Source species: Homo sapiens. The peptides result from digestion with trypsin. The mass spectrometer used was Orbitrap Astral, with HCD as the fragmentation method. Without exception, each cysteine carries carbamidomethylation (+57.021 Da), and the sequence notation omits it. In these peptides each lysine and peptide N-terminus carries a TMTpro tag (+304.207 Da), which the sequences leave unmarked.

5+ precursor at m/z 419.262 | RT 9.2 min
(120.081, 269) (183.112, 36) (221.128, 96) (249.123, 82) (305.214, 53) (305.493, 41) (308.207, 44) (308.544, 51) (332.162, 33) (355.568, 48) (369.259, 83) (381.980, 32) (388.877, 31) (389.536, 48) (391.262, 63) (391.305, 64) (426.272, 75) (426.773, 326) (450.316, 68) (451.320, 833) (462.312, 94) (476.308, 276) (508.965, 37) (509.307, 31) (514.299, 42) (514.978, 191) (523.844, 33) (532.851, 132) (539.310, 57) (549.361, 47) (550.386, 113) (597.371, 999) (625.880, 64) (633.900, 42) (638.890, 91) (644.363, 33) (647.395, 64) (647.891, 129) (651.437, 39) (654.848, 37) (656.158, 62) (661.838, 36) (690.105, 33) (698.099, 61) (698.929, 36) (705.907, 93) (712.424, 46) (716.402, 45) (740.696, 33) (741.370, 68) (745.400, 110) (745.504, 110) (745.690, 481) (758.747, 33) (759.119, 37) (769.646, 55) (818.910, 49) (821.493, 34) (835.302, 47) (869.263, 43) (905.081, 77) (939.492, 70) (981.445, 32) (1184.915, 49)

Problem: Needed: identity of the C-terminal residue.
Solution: Lysine, i.e. K.

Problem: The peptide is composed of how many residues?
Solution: Length: 10 residues.

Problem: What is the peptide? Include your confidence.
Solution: KDVLETFTVK
Confidence: 0.99

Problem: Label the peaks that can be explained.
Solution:
imm. F	120.08
int. TF-CO	221.13
int. TF	249.12
whole tag	305.21
b1++	369.26
b2++	426.77
y1	451.32
b3++	476.31
b4-H2O++	523.84
b4++	532.85
y2	550.39
b5++	597.37
b6-H2O++	638.89
b6++	647.89
y3	651.44
prec+++	698.10
b7-H2O++	712.42
b9++	821.49

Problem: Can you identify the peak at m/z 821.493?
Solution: m/z 821.493 is due to b9++, that is, the first 9 residues (KDVLETFTV), charge 2+.

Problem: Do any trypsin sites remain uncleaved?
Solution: 1, C-terminal to K1.

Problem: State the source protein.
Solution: CD9 antigen (CD9, P21926), residues 170 to 179.

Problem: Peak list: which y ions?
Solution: y1, y2 and y3.